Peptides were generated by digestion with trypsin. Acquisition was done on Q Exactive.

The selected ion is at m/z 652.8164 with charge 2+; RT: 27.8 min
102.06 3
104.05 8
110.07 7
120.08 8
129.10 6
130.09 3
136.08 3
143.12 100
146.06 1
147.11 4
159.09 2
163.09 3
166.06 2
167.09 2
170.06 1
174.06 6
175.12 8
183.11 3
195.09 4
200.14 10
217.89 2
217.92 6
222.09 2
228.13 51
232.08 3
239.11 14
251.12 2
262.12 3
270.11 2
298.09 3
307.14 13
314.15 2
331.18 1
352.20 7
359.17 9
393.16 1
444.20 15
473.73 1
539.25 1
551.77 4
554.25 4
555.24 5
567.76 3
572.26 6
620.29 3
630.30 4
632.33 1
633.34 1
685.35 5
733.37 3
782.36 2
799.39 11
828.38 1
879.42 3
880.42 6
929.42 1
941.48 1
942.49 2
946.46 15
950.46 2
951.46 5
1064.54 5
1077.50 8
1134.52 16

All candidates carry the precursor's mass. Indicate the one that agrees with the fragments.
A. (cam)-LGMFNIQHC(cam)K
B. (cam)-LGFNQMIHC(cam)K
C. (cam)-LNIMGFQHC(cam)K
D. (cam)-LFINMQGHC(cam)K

(cam)-LGMFNIQHC(cam)K, listed as A.

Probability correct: 85%
Peaks accounted for: 104.05 [imm. M], 110.07 [imm. H], 120.08 [imm. F], 129.10 [y1-H2O], 130.09 [y1-NH3], 143.12 [a1], 147.11 [y1], 200.14 [a2], 228.13 [b2], 262.12 [internal FN], 298.09 [internal HC(cam)], 307.14 [y2], 331.18 [a3], 359.17 [b3], 393.16 [internal MFN], 444.20 [y3], 473.73 [y7^2+], 539.25 [y8^2+], 554.25 [y4-H2O], 555.24 [y4-NH3], 567.76 [y9^2+], 572.26 [y4], 620.29 [b5], 685.35 [y5], 733.37 [b6], 782.36 [y6-NH3], 799.39 [y6], 929.42 [y7-NH3], 946.46 [y7], 1077.50 [y8], 1134.52 [y9]